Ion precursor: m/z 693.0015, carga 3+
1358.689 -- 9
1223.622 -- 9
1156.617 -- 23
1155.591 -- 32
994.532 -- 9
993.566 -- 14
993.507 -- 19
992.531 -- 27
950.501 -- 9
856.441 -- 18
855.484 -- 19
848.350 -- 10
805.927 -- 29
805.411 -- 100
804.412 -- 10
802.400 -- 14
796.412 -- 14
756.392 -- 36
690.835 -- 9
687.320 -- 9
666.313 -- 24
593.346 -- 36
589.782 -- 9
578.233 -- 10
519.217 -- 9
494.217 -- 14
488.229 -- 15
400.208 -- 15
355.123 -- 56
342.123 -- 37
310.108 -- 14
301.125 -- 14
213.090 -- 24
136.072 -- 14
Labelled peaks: 593.346 y5; 756.392 y6 +Y; 855.484 y7 +V; 992.531 y8 +H; 1155.591 y9 +Y; 805.411 y13^2+; 355.123 b3 +(pyro)-QEN; 796.412 y13-H2O^2+; 213.090 a2; 687.320 p-NH3^3+
Peptide call: (pyro)-QENLPDEIYHVYSFALR
Match confidence: 0.90
Molecular formula: C96H137N23O29
Precursor mass error: -6.1 ppm
Cleavages seen: 7 of 16
Protein's organism: Homo sapiens
Order taken from the database: Q1-N3, P5-I8, S13-R17

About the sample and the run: The sample analysed here came from Homo sapiens. Conditions of this sample: strain: induced pluripotent stem cell line 606A1, passage 46; material: cell lysate. The proteins had been digested by trypsin. Instrument | TripleTOF 5600.